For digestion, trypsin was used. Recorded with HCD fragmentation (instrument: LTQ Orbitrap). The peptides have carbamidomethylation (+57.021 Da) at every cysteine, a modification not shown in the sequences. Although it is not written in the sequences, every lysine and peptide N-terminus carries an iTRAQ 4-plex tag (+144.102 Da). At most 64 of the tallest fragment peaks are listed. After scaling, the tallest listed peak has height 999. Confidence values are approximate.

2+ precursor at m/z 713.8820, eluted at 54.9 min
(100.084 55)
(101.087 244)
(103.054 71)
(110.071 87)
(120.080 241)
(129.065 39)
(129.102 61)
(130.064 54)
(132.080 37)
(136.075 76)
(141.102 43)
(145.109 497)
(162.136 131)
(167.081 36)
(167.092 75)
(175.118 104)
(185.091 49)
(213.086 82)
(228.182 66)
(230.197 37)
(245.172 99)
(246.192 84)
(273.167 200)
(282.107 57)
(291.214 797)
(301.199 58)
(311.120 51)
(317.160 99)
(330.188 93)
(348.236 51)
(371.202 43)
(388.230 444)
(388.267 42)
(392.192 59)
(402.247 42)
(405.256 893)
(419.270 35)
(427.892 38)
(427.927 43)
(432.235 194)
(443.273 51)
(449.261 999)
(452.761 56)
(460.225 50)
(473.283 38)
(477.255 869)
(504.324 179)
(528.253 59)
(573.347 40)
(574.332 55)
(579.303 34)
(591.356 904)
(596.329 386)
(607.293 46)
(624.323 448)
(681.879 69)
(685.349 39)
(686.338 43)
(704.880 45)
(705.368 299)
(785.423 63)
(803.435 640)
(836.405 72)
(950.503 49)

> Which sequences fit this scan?
QGFFPDSVNK
Est. probability: 99%

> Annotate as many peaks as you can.
y1 291.214
y2 405.256
y3 504.324
y4 591.356
y6 803.435
y7 950.503
b1 273.167
b2 330.188
b3 477.255
b4 624.323
b6 836.405
y2-NH3 388.230
y4-H2O 573.347
y4-NH3 574.332
y6-H2O 785.423
b3-NH3 460.225
b4-NH3 607.293
a1 245.172
a3 449.261
a4 596.329
prec-H2O^2 704.880
prec-NH3^2 705.368
int. PD-CO 185.091
int. PD 213.086
immonium F 120.080
intact tag 145.109

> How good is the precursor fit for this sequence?
The theoretical m/z is 713.8821, which gives an error of -0.1 ppm.

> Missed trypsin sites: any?
No.